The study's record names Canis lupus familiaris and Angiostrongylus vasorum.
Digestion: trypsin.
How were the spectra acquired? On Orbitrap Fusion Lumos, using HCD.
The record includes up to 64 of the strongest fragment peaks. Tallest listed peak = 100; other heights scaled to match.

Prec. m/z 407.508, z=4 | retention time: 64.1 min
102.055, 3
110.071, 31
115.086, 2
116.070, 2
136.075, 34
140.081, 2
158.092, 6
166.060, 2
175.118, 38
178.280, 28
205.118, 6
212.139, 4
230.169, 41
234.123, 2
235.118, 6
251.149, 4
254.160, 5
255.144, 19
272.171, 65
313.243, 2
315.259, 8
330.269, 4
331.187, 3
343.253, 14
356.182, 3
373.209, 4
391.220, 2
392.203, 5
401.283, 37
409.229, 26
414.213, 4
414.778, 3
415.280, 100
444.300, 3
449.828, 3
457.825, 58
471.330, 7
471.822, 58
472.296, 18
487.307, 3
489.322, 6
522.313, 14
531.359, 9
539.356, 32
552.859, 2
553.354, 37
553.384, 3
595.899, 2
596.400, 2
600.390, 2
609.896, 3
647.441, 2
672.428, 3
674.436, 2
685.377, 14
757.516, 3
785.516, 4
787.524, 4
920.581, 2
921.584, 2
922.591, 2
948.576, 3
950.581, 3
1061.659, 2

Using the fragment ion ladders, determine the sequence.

The precursor, m/z 407.508 with charge state 4+, has neutral mass 1626.003 Da.

y ladder (C-terminus first), start = water + proton (19.018):
y1 175.118: +156.100 = R
y2 272.171: +97.053 = P
y3 409.229: +137.058 = H
y4 522.313: +113.084 = L/I
y5 685.377: +163.064 = Y
The gap from the last y ion to the whole peptide (MH+) is 941.63, which corresponds to a gap, left open

b series (read from the N-terminus; start 1.007, a proton):
b1 343.253: +342.246 = L/I with the terminal +229.16
b2 472.296: +129.043 = E

Between the cleavages of b 472.296 and y 685.377, by the precursor mass: 470.34 = maybe K(+229.16) + L/I; order not shown

Putting the steps together: [TMT6plex]-LE[470.34 Da]YLHPR. This is not a full sequence. Any L could be I.

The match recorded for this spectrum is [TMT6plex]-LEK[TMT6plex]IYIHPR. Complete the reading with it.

470.34 Da is K[TMT6plex]I, whose residues add up to 470.342.
Calculated mass 1626.002 Da; observed 1626.003 Da.

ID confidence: very high, 99%
Marked peaks: 102.055 is Imm-E; 110.071 is Imm-H; 136.075 is Imm-Y; 158.092 is y1-NH3; 175.118 is y1; 205.118 is y3^2; 230.169 is whole tag; 235.118 is internal HP; 251.149 is internal IH; 254.160 is y2-H2O; 255.144 is y2-NH3; 272.171 is y2; 315.259 is a1; 343.253 is b1; 391.220 is y6-NH3^2; 392.203 is y3-NH3; 409.229 is y3; 414.213 is internal YIH; 415.280 is b3^2; 444.300 is a2; 471.822 is b4^2; 472.296 is b2; 487.307 is internal EK[TMT6plex]; 522.313 is y4; 553.354 is b5^2; 600.390 is internal EK[TMT6plex]I; 609.896 is b6^2; 685.377 is y5